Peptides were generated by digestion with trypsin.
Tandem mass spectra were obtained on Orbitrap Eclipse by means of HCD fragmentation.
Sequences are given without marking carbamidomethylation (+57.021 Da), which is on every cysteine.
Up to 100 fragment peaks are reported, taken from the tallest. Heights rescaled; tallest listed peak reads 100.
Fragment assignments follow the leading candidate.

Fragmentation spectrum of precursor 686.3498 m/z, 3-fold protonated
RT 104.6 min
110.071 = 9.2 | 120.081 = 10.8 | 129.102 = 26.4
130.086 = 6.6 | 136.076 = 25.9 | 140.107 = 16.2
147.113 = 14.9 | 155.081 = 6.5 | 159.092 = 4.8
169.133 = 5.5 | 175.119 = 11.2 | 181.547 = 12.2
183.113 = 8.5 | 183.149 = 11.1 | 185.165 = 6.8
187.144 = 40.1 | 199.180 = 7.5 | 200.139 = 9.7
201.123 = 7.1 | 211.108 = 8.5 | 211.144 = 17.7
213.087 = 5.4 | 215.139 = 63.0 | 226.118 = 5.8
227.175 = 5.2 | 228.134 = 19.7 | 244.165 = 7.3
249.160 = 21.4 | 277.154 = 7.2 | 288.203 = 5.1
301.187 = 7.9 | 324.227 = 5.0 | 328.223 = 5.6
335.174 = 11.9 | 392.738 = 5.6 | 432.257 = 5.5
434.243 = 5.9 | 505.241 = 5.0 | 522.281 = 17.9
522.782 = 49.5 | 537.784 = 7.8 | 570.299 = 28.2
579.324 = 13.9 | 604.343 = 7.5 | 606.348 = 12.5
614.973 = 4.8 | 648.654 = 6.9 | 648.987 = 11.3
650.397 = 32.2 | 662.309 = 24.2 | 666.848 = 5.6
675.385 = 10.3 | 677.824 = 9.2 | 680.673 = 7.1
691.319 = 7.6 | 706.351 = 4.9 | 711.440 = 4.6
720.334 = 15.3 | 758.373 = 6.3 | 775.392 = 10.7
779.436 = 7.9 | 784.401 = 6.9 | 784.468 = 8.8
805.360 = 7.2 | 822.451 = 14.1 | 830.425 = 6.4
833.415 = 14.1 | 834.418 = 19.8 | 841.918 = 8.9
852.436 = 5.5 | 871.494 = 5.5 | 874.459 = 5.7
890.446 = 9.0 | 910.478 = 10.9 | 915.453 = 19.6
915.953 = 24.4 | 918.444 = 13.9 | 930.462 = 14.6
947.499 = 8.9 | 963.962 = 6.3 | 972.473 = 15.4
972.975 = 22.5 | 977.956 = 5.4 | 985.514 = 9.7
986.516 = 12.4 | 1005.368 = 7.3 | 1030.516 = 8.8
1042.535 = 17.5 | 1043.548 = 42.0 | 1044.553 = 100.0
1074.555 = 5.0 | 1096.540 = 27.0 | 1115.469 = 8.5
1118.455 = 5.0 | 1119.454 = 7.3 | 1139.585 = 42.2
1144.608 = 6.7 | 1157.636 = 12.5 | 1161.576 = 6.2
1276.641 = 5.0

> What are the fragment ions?
1139.585 = y10, 570.299 = y10++, 129.102 = y1-H2O, 136.076 = imm Y, 915.953 = y15++ 13C, 972.975 = y16++ 13C, 228.134 = b2, 915.453 = y15++, 1042.535 = y9, 972.473 = y16++, 720.334 = b12++, 147.113 = y1, 833.415 = y14-NH3++, 822.451 = y7, 918.444 = b7, 335.174 = y3, 648.987 = y16+++ 13C, 120.081 = imm F, 675.385 = y6, 200.139 = a2, 985.514 = y8, 110.071 = imm H, 890.446 = b15++, 841.918 = y14++, 211.108 = b2-NH3, 680.673 = precursor-NH3+++, 648.654 = y16+++, 784.401 = y13++, 130.086 = y1-NH3, 963.962 = y16-NH3++, 434.243 = y4, 1276.641 = y11, 505.241 = int. NFDK, 706.351 = int. PGYFGK(prop)

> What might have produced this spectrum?
1. INFDKYHPGYFGK(prop)VGMK (90%)